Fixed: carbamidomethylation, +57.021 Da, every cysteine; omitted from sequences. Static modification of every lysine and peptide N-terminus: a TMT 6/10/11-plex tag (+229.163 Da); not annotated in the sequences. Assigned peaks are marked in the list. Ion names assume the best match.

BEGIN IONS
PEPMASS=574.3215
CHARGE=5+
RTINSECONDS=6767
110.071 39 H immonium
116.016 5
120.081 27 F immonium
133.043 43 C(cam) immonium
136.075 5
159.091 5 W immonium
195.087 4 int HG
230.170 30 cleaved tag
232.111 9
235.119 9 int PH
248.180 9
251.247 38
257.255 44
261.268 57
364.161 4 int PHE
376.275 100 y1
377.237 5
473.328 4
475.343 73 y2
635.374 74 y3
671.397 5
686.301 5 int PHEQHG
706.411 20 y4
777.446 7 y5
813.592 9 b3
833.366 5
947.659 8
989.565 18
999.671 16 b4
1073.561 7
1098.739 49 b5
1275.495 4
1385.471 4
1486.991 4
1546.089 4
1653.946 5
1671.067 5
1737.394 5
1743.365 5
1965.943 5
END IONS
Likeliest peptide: KLIWVPHEQHGFCAACVK
Confidence: probable
Calculated monoisotopic mass: 2866.5707 Da
Cleavages seen: 8 of 17
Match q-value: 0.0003
Neutral mass: 2866.571 Da
Residues whose order the peaks leave open: K1-I3, P6-C13

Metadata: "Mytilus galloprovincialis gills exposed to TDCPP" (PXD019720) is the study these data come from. Species sampled: Mytilus galloprovincialis. Conditions of this sample: run type: fraction series; material: gills; mixed conditions: control, solvent control (acetone) and TDCPP 10 µg/L at 7 and 28 days; extract: high pH reversed-phase peptide fraction; fraction: fraction 8. Protein digestion was performed with trypsin. Instrument | LTQ Orbitrap Elite.